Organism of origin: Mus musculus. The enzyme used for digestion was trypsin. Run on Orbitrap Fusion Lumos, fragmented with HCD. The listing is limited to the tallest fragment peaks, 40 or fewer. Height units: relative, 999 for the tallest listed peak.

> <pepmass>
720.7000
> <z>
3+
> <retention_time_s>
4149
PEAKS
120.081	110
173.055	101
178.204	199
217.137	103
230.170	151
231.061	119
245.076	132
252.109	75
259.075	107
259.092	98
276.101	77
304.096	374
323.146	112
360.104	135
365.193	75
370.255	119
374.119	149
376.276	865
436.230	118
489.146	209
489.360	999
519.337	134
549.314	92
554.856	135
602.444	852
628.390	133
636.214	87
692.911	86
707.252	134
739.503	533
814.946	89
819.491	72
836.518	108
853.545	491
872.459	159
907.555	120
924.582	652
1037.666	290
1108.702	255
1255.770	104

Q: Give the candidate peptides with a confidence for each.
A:
* DGMLDDEEFALANHLIK[+229.1629] | 99%

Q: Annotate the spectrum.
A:
y2	489.360
y1	376.276
y3	602.444
y6	924.582
y4	739.503
y5	853.545
b3	304.096
y7	1037.666
y8	1108.702
DDEE internal	489.146
y13^2	872.459
whole tag	230.170
DEE internal	374.119
y8^2	554.856
DDE internal	360.104
y7^2	519.337
y9^2	628.390
DE internal	245.076
y6-NH3	907.555
DD internal	231.061
y4^2	370.255
LANH internal	436.230
ANH internal	323.146
immonium F	120.081
y5-NH3	836.518
y9	1255.770
b2	173.055
EE internal	259.092
y12^2	814.946
y10^2	692.911
a3	276.101
NHL internal	365.193
NH internal	252.109

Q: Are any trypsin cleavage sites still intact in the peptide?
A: The peptide contains none.

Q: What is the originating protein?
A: EH domain-containing protein 3 (Ehd3, Q9QXY6), residues 493 to 509.